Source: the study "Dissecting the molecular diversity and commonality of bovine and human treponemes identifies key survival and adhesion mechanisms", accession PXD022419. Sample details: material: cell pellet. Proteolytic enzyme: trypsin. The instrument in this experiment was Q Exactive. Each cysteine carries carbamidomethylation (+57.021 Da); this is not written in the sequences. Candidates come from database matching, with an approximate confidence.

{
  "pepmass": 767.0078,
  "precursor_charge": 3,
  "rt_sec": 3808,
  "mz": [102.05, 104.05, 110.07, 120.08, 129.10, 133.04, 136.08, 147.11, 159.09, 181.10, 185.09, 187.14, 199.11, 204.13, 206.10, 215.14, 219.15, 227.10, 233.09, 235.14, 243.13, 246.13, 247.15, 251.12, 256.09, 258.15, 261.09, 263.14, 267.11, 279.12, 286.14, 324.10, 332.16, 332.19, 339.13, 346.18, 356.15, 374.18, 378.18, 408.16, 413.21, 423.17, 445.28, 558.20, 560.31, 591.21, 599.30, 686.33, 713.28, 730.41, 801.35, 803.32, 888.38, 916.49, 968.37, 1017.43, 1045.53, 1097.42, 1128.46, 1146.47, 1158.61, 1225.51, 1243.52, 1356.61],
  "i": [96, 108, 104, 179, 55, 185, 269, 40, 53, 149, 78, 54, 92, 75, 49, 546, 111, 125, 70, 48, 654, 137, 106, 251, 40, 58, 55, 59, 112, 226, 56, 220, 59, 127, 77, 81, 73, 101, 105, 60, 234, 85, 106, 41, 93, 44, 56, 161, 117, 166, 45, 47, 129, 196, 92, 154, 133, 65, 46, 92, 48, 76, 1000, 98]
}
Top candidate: LEMFVYCLPEESDSWHEK, probability 0.99
Modified residues: only the fixed ones | Calculated mass: 2297.9973 Da | Matched intensity: 76% | Cleavages seen: 12 of 17 | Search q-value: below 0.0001 | Order not fixed by the main ion series: L1-E2, F4-C7, H16-E17
Assigned peaks: y1 = 147.11 | y3 = 413.21 | y4 = 599.30 | y5 = 686.33 | y6 = 801.35 | y7 = 888.38 | y8 = 1017.43 | y9 = 1146.47 | y10 = 1243.52 | y11 = 1356.61 | b2 = 243.13 | b3 = 374.18 | y1-18 = 129.10 | y2-18 = 258.15 | y9-18 = 1128.46 | y10-18 = 1225.51 | a2 = 215.14 | a3 = 346.18 | internal PE-28 = 199.11 | internal FV-28 = 219.15 | internal PE = 227.10 | internal EM-28 = 233.09 | internal VY-28 = 235.14 | internal FV = 247.15 | internal MF-28 = 251.12 | internal EM = 261.09 | internal VY = 263.14 | internal HE = 267.11 | internal MF = 279.12 | internal YC = 324.10 | internal PEE = 356.15 | internal MFV = 378.18 | internal EMF = 408.16 | internal VYC = 423.17 | internal PEESD = 558.20 | Imm-E = 102.05 | Imm-M = 104.05 | Imm-H = 110.07 | Imm-F = 120.08 | Imm-C(cam) = 133.04 | Imm-Y = 136.08 | Imm-W = 159.09
Another precursor seems to contribute: GDTTLEWGIDLGAGK (2+, m/z 766.89): y2 = 204.13 | y4 = 332.19 | y6 = 560.31 | y8 = 730.41 | y9 = 916.49 | y10 = 1045.53 | y11 = 1158.61